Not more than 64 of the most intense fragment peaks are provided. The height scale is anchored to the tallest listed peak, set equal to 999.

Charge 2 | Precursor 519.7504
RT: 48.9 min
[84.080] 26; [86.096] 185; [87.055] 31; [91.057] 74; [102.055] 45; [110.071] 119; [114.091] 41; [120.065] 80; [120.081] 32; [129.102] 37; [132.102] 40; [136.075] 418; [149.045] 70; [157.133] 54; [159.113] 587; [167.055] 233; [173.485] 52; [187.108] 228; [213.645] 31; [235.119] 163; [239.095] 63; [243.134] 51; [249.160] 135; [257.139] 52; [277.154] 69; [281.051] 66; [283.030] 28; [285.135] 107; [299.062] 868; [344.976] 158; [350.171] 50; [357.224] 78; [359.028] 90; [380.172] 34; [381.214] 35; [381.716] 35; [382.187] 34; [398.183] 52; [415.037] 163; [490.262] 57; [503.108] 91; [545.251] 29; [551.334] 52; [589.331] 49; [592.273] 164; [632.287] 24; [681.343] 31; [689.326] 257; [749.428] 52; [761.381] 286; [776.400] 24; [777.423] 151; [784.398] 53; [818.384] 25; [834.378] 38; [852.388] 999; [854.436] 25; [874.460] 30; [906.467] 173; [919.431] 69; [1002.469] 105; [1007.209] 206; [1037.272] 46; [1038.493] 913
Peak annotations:
  120.07 y1 +T
  592.27 y5
  689.33 y6 +P
  852.39 y7 +Y
  187.11 b2 +SV
  350.17 b3 +Y
  818.38 b7
  919.43 b8 +T
  102.06 y1-H2O
  834.38 y7-H2O
  159.11 a2
  1038.49 parent
  382.19 int(PHF)
  398.18 int(YPH)
  545.25 int(YPHF)
  110.07 immonium H
  120.08 immonium F
  136.08 immonium Y
Best match: SVYPHFSTT
Probability correct: 99%
Precursor error: +4.3 ppm
Matched intensity: 48%
Backbone bonds with an ion: 5 of 8
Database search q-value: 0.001
Stretches of unproven order: S1-V2, H5-S7
Probably co-isolated: RLSPPPEEL/2 at m/z 519.29, with y1 132.10, b3 357.22, b5 551.33, y6 681.34, b7 777.42, b8 906.47

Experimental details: The origin of the sample is Homo sapiens. Experimental condition: run type: fraction series; strain: SK-N-MC expressing HLA-A*02:01; material: cells; health: Ewing sarcoma; treatment: untreated; extract: HLA class I peptides (bb7.2 immunoprecipitation); fraction: 6. Keep in mind that nobody digested this sample with a protease before measuring it. Mass spectrometer used: Orbitrap Fusion.